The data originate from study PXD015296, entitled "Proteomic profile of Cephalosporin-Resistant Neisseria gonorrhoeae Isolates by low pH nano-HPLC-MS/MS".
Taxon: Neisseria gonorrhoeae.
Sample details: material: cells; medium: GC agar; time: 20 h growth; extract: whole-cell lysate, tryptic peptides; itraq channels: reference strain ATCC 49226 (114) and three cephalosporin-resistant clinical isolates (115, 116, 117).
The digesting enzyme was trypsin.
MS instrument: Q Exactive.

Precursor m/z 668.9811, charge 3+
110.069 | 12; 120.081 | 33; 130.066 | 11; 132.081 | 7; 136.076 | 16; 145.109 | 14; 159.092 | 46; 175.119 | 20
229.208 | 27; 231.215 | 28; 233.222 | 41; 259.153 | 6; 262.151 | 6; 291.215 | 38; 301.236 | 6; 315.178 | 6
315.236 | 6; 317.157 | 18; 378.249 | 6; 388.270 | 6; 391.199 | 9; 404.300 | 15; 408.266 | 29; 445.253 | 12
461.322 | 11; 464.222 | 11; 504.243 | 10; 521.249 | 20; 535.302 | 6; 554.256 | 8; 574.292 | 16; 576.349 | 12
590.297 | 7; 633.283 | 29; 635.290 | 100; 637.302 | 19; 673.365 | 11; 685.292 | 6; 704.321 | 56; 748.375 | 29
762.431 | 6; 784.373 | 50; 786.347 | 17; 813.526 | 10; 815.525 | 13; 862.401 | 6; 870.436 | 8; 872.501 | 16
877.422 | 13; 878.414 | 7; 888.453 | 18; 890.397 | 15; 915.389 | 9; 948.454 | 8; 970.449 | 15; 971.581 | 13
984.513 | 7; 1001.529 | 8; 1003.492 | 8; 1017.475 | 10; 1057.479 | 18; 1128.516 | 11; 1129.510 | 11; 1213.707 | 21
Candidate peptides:
* [+144.1021]-GDFGNLEASWFNNAYR (99%)
Formula: C88[13C]3H125N24[15N]O27 | Mass error: -1.6 ppm | Explained intensity: 43% | Bond coverage: 11 of 15 | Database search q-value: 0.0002
Interpreted peaks:
110.069 | 12 = unassigned; 120.081 | 33 = F immonium; 130.066 | 11 = unassigned; 132.081 | 7 = unassigned; 136.076 | 16 = Y immonium; 145.109 | 14 = cleaved tag; 159.092 | 46 = W immonium; 175.119 | 20 = y(1)+
229.208 | 27 = unassigned; 231.215 | 28 = unassigned; 233.222 | 41 = unassigned; 259.153 | 6 = unassigned; 262.151 | 6 = unassigned; 291.215 | 38 = unassigned; 301.236 | 6 = unassigned; 315.178 | 6 = unassigned
315.236 | 6 = unassigned; 317.157 | 18 = b(2)+; 378.249 | 6 = unassigned; 388.270 | 6 = unassigned; 391.199 | 9 = unassigned; 404.300 | 15 = unassigned; 408.266 | 29 = unassigned; 445.253 | 12 = unassigned
461.322 | 11 = unassigned; 464.222 | 11 = b(3)+; 504.243 | 10 = unassigned; 521.249 | 20 = b(4)+; 535.302 | 6 = unassigned; 554.256 | 8 = unassigned; 574.292 | 16 = unassigned; 576.349 | 12 = unassigned
590.297 | 7 = unassigned; 633.283 | 29 = unassigned; 635.290 | 100 = b(5)+; 637.302 | 19 = y(5)+; 673.365 | 11 = unassigned; 685.292 | 6 = unassigned; 704.321 | 56 = unassigned; 748.375 | 29 = b(6)+
762.431 | 6 = unassigned; 784.373 | 50 = y(6)+; 786.347 | 17 = unassigned; 813.526 | 10 = unassigned; 815.525 | 13 = unassigned; 862.401 | 6 = unassigned; 870.436 | 8 = unassigned; 872.501 | 16 = unassigned
877.422 | 13 = b(7)+; 878.414 | 7 = unassigned; 888.453 | 18 = unassigned; 890.397 | 15 = unassigned; 915.389 | 9 = unassigned; 948.454 | 8 = b(8)+; 970.449 | 15 = y(7)+; 971.581 | 13 = unassigned
984.513 | 7 = unassigned; 1001.529 | 8 = unassigned; 1003.492 | 8 = unassigned; 1017.475 | 10 = b(9)-H2O+; 1057.479 | 18 = y(8)+; 1128.516 | 11 = y(9)+; 1129.510 | 11 = y(9)+ M+1; 1213.707 | 21 = unassigned
Probably mixed in: [+144.1021]-TEEEAWLLNTVEAQAR, 3+, precursor 668.68. Ions: y(4)+ (445.253) | b(3)+ (504.243) | y(5)+ (574.292) | b(4)+ (633.283) | y(6)+ (673.365) | b(5)+ (704.321) | y(8)+ (888.453) | b(6)+ (890.397)